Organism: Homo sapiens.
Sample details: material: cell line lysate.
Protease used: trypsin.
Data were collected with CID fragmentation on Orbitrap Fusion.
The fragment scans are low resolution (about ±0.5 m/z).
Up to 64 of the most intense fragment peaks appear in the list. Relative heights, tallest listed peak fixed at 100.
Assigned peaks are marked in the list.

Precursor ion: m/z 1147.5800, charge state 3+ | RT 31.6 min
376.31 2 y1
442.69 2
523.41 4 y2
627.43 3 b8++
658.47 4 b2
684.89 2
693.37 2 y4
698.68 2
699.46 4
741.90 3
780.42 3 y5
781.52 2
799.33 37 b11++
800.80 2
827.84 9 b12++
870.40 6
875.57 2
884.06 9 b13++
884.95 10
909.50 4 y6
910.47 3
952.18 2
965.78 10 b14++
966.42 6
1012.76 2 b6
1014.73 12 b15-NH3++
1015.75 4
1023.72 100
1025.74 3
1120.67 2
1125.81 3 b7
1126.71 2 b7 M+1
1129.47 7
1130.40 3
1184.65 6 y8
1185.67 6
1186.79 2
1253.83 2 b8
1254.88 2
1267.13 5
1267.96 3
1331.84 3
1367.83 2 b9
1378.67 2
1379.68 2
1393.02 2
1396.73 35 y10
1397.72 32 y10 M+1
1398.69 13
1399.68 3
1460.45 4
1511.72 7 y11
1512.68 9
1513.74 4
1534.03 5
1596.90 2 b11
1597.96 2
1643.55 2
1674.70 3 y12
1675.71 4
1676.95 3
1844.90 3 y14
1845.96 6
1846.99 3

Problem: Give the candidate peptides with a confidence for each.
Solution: (tmt)-AK(tmt)PEGALQNNDGLYDPDC(cam)DESGLFK(tmt)
Confidence: 0.99